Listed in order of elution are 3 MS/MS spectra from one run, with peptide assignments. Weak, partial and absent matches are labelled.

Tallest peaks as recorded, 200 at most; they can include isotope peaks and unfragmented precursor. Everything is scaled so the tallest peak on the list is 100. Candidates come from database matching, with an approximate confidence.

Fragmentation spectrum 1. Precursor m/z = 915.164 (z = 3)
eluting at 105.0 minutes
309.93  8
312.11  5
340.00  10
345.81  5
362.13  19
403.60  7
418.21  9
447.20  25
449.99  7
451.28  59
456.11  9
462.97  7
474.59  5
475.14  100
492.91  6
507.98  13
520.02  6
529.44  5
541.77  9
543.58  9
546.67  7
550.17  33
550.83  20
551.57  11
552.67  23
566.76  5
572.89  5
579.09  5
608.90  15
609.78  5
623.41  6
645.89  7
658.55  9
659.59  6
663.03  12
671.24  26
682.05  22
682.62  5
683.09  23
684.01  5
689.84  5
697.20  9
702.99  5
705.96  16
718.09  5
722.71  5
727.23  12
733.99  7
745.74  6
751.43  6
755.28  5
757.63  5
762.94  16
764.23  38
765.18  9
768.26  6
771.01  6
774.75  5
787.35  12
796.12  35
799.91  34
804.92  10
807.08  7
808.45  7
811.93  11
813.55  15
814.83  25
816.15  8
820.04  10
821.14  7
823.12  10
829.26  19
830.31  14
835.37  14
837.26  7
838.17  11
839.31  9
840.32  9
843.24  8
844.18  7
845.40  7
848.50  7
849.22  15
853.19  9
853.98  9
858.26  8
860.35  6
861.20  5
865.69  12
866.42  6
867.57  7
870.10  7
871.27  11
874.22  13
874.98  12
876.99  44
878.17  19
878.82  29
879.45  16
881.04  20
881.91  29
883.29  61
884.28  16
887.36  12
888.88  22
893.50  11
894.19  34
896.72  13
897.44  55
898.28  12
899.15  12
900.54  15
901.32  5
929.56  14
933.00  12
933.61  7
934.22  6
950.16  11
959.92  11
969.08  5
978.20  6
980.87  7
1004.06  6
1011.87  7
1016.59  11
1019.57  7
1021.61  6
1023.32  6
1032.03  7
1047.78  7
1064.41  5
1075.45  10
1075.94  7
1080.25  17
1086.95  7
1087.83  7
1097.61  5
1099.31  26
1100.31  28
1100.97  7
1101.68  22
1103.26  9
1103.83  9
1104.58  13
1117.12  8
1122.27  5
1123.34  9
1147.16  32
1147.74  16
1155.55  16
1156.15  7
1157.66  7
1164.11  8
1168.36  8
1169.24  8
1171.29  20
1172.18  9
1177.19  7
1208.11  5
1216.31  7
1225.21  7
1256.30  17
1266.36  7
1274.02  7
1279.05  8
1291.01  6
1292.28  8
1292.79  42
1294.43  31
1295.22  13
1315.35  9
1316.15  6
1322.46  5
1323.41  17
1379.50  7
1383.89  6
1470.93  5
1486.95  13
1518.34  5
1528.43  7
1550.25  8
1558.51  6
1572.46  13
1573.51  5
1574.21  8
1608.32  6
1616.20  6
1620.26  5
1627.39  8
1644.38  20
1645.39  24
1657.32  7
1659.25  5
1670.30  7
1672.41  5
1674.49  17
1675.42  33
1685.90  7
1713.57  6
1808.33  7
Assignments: y1 +K(+304.21) 451.28, y2 +V 550.17, y4 +TI 764.23, y7 +PHT 1099.31, b5 876.99, b7 +PE 1103.26, b8 +L 1216.31, b9 +V 1315.35, b11 +QE 1572.46, y4 isotope 765.18, b5 isotope 878.17, b9 isotope 1316.15, b11 isotope 1573.51
Proposed peptides:
- (+304.21)-EAEENPELVQEAPHTTIVK(+304.21) picked at isotope +1, 0.40
- (+304.21)-EAEEN(+0.98)PELVQEAPHTTIVK(+304.21), 0.35

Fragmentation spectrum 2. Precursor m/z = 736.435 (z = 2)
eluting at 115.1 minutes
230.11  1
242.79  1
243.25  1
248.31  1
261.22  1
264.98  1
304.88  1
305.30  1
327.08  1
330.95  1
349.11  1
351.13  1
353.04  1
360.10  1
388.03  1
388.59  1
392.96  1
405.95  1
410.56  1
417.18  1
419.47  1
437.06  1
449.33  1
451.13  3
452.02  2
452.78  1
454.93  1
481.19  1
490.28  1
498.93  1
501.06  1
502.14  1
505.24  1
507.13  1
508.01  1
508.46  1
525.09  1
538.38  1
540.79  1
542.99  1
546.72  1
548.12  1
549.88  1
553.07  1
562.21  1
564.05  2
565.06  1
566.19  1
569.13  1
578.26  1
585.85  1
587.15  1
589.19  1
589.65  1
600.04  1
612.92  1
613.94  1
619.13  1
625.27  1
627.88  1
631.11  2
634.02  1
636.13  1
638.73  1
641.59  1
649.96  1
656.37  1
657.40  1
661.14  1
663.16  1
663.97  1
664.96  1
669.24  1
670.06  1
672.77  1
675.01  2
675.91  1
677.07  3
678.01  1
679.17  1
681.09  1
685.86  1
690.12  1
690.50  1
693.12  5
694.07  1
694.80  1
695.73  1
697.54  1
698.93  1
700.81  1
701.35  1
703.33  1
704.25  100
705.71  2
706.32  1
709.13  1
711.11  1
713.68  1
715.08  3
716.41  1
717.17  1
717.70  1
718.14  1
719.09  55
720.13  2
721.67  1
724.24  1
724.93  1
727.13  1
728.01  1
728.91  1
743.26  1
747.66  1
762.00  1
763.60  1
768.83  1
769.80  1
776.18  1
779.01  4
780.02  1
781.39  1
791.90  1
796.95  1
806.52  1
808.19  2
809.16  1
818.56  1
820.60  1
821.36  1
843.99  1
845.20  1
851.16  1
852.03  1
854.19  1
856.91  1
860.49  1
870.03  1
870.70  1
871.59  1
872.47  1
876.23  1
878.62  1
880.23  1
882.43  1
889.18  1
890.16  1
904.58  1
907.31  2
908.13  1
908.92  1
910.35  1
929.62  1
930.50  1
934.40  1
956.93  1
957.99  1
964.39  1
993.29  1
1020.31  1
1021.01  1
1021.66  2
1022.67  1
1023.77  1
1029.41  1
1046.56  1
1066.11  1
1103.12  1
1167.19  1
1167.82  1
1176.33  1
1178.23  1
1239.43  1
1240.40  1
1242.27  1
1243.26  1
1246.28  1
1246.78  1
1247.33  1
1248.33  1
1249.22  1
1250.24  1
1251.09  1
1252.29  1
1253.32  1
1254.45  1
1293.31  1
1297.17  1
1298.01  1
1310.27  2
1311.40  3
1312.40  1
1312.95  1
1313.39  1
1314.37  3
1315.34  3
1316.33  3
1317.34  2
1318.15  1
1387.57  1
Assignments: y1 +K(+304.21) 451.13, y2 +L 564.05, y3 +E 693.12, y4 +D 808.19, b4 779.01, y3-18 675.01, y3-18 isotope 675.91, y3 isotope 694.07, b4 isotope 780.02, y4 isotope 809.16
Proposed peptides:
- (+304.21)-M(+15.99)LVDELK(+304.21), 0.90
Elemental formula: C53[13C]14H116N10[15N]4O19S | Explained intensity: 8% | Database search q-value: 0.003 | Residues the ladder does not order: M1-V3

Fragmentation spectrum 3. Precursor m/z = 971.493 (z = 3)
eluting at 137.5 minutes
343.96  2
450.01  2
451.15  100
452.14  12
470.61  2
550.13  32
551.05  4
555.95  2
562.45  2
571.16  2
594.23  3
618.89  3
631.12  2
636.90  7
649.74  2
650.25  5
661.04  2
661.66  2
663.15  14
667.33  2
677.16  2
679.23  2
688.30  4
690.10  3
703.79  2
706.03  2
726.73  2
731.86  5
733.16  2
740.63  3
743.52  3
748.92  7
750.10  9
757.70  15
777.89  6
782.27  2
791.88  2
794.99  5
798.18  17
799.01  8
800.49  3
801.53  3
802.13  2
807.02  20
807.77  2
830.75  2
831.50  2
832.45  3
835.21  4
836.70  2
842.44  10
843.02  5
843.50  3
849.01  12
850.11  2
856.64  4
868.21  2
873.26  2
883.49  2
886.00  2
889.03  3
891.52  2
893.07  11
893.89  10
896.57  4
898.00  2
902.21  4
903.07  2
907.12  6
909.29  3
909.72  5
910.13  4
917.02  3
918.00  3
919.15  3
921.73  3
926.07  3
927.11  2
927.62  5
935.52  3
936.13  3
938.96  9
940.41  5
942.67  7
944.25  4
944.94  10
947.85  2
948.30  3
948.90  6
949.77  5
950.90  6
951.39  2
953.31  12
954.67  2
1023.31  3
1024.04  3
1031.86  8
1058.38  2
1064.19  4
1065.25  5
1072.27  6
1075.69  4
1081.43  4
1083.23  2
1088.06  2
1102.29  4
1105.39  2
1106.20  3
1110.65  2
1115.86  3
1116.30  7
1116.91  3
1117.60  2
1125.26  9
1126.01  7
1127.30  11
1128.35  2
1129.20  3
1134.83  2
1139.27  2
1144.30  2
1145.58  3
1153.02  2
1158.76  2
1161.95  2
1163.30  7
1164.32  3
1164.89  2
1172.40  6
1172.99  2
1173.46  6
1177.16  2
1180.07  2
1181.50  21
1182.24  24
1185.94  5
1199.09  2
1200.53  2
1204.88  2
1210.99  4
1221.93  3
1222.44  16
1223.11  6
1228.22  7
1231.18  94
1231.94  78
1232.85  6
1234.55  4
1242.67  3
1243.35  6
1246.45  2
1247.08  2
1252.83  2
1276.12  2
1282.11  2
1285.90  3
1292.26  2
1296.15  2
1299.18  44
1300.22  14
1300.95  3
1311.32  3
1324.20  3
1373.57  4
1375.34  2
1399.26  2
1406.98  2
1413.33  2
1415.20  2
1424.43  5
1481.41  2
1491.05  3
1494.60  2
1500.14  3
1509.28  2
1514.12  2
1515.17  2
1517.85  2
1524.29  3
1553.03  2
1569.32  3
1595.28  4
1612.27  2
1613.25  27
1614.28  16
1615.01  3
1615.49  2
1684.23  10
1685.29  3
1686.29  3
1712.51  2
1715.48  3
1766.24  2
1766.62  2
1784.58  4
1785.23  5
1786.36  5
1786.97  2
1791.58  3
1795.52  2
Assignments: y1 +K(+304.21) 451.15, y2 +V 550.13, y3 +L 663.15, y7 1127.30, y11^2+ 750.10, b4 679.23, b7 +YTE 1072.27, b11^2+ 757.70, b14^2+ +VAT 893.07, b18^2+ 1125.26, b19^2+ +L 1182.24, b20^2+ +V 1231.18, b20-18^2+ 1222.44, b12-18^2+ or y12-18^2+ 798.18, b12^2+ or y12^2+ 807.02, b5 or b13^2+ 842.44, y1 isotope 452.14, y2 isotope 551.05, y7 isotope 1128.35
Proposed peptides:
- (+304.21)-TDASYTENINTVATDM(+31.99)GELVK(+304.21), 0.85
Elemental formula: C111[13C]14H204N26[15N]4O46S | Explained intensity: 34% | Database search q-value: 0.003 | From protein: Gp2.43 (2.43, B6V2M3) | Residues: 256-276 | Residues the ladder does not order: T1-S4, Y5-E7, N8-N10, V12-T14, D15-E18

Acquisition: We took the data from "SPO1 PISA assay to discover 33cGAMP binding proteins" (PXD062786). Sample origin: Bacillus phage SPO1. The study asks which proteins in Bacillus phage SPO1-infected cell lysate bind the bacterial immune signal 3′3′-cGAMP, as part of discovering the anti-CBASS protein Acb4. Lysates were incubated with buffer, 3′3′-cGAMP or 3′3′-cGG, heated across a temperature gradient, and the soluble proteins were compared by TMT-multiplexed proteome integral solubility alteration (PISA) proteomics. Experimental condition: material: phage-infected cell lysate; extract: soluble protein after heat treatment (PISA); multiplexed conditions: buffer control, 3′3′-cGAMP 200 µM, 3′3′-cGG 200 µM; heat gradient 48–58 °C. Peptides were produced with trypsin as the protease. Acquisition: CID on Orbitrap Eclipse. Fragment tolerance: 0.5 m/z.